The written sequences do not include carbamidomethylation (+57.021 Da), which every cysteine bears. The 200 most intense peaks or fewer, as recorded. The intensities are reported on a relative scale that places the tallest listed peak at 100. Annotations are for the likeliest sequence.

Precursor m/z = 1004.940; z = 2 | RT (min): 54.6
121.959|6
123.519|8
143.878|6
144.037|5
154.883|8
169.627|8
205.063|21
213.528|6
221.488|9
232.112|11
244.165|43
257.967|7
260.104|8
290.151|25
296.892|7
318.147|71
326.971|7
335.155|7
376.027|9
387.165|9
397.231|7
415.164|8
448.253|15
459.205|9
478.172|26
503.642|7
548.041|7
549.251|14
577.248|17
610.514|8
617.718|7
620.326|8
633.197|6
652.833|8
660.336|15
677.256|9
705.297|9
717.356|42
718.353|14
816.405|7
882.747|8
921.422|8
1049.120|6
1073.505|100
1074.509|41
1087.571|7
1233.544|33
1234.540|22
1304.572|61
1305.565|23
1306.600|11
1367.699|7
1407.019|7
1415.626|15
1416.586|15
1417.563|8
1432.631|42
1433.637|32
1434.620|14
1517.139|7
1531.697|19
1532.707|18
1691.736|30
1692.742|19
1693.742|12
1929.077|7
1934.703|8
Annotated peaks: y2 +PK 244.165, y4 +GF 448.253, y6 +PD 660.336, y7 +G 717.356, y10 +PCV 1073.505, y11 +C 1233.544, y12 +A 1304.572, y13 +Q 1432.631, y14 +V 1531.697, y15 +C 1691.736, b2 +M(+15.99)G 205.063, b3 +I 318.147, b4 +C 478.172, b5 +V 577.248, b6 +Q 705.297, y13-NH3 1415.626, a3 290.151, a5 549.251, internal-CV-CO 232.112, internal-CV 260.104, y7 M+1 718.353, y10 M+1 1074.509, y11 M+1 1234.540, y12 M+1 1305.565, y13 M+1 1433.637, y14 M+1 1532.707, y15 M+1 1692.742, y15 M+2 1693.742
Candidate: M(+15.99)GICVQACPCVGPDGFPK
Probability correct: 99%
Next best: none close
Modifications: oxidation on M1
Molecular formula: C84H133N23O26S4
Calculated monoisotopic mass: 2007.8675 Da
Matched intensity: 72%
Species: Homo sapiens
Order not shown by the fragments: M1-G2, P9-V11, P13-D14, G15-F16, P17-K18

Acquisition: Material from Homo sapiens was analysed. Fragmentation technique: HCD.